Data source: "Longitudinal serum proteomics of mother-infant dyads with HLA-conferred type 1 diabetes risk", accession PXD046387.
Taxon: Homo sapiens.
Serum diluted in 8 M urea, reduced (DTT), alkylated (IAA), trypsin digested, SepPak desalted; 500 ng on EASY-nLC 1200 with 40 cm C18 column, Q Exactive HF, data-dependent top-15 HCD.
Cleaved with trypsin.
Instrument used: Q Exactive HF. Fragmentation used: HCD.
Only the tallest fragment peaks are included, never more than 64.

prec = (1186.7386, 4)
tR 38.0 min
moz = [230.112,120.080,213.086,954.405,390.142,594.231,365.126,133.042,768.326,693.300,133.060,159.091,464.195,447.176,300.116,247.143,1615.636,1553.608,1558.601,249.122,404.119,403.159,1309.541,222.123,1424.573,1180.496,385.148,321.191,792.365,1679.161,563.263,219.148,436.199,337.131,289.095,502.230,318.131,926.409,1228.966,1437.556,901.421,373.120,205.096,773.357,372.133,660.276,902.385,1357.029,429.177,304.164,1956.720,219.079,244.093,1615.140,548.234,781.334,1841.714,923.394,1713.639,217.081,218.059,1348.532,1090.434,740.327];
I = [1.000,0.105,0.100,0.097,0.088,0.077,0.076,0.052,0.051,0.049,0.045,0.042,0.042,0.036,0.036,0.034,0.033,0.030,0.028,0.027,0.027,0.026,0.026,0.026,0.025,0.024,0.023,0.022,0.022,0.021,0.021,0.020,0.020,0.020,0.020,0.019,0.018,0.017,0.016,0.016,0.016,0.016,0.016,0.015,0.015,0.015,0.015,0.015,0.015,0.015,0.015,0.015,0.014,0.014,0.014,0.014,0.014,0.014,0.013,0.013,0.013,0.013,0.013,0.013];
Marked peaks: 133.060 [y1], 230.112 [y2], 390.142 [y3], 594.231 [y5], 693.300 [y6], 792.365 [y7], 217.081 [b2], 403.159 [b3], 502.230 [b4], 768.326 [b6], 954.405 [b7], 1180.496 [b9], 1309.541 [b10], 1424.573 [b11], 1553.608 [b12], 1713.639 [b13], 1841.714 [b14], 1956.720 [b15], 1228.966 [b19²⁺], 1357.029 [b21²⁺], 1558.601 [b24²⁺], 1615.140 [b25²⁺], 1679.161 [b27²⁺], 213.086 [y2-NH3], 372.133 [y3-H2O], 373.120 [y3-NH3], 385.148 [b3-H2O], 1348.532 [b21-NH3²⁺], 740.327 [a6], 926.409 [a7], 205.096 [int. FG], 218.059 [int. GC[+57.0215]], 219.079 [int. SM], 219.148 [int. VF-CO], 244.093 [int. QD], 247.143 [int. VF], 249.122 [int. FT], 289.095 [int. C[+57.0215]Q], 304.164 [int. VFG], 365.126 [int. FGC[+57.0215]], 404.119 [int. C[+57.0215]QD], 464.195 [int. VFGC[+57.0215]], 120.080 [F immonium], 133.042 [C(cam) immonium], 159.091 [W immonium], 1615.636 [b25²⁺ M+1]
Likeliest peptide: DTWVEHWPEEDEC[+57.0215]QDEENQKQC[+57.0215]QDLGAFTESMVVFGC[+57.0215]PN
Confidence: almost certain
Calculated monoisotopic mass: 4742.9207 Da; Error: +1.0 ppm; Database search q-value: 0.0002; From protein: Complement C3 (C3, P01024); Protein positions: 1625-1663; Stretches of unproven order: D1-T2, E5-H6, P8-E9, E16-Q19, K20-Q21, C22-D24, G26-A27, F28-M32, F35-G36